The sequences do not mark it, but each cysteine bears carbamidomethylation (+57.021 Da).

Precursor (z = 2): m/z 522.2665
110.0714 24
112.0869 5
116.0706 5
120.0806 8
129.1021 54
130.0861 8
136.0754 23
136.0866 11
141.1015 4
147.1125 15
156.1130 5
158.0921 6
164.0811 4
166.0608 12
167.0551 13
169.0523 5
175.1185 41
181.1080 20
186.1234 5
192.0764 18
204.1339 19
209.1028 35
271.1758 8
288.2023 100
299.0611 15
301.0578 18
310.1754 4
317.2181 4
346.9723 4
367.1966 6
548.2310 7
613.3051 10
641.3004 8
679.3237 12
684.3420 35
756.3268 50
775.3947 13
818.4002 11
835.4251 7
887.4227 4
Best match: AHPALEDLR with a sodium ion in place of a proton (+21.982 Da) (unlocalised)
Confidence: 0.90
Source protein: Apolipoprotein A-I (APOA1, A0A9L0RR06)
Precursor neutral mass: 1042.518 Da
Fragment matches:
288.2023,y2+
756.3268,b7+
175.1185,y1+
209.1028,b2+
110.0714,imm H
181.1080,a2+
818.4002,y7-NH3+
613.3051,a6+
271.1758,y2-NH3+
641.3004,b6+
835.4251,y7+
548.2310,internal PALE[Cation:Na]D
158.0921,y1-NH3+
112.0869,imm R-NH3

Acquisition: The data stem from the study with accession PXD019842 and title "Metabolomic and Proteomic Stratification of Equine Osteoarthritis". Sampled organism(s): Equus caballus. Sample conditions: material: synovial fluid; extract: ProteoMiner depleted. Digestion enzyme: trypsin. The spectra were recorded on Q Exactive.